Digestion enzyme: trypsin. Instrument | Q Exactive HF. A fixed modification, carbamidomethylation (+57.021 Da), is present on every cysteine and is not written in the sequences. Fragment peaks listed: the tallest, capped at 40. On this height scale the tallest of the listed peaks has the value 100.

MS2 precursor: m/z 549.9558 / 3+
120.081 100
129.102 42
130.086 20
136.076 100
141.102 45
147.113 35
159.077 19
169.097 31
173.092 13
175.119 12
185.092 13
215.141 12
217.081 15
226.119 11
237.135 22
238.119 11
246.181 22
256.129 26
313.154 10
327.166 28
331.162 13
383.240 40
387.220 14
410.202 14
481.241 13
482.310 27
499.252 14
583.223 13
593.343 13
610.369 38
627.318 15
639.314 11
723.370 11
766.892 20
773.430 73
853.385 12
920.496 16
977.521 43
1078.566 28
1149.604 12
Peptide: APSAATATGFYQVHVK [99%]
Mods: none
Molecular formula: C75H114N20O22
Mass error: +2.4 ppm
Intensity explained: 85%
Bonds covered: 13 of 15
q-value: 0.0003
Neutral mass: 1646.846 Da
Peaks accounted for: [(120.08, "Imm-F"), (129.10, "y1-H2O"), (130.09, "y1-NH3"), (136.08, "Imm-Y"), (141.10, "a2"), (147.11, "y1"), (159.08, "internal SA"), (169.10, "b2"), (173.09, "internal AT"), (185.09, "internal PS"), (237.14, "internal VH"), (238.12, "b3-H2O"), (246.18, "y2"), (256.13, "b3"), (327.17, "b4"), (331.16, "internal SAAT"), (383.24, "y3"), (387.22, "y6 2+"), (481.24, "b6-H2O"), (482.31, "y4"), (499.25, "b6"), (593.34, "y5-NH3"), (610.37, "y5"), (773.43, "y6"), (920.50, "y7"), (977.52, "y8"), (1078.57, "y9"), (1149.60, "y10")]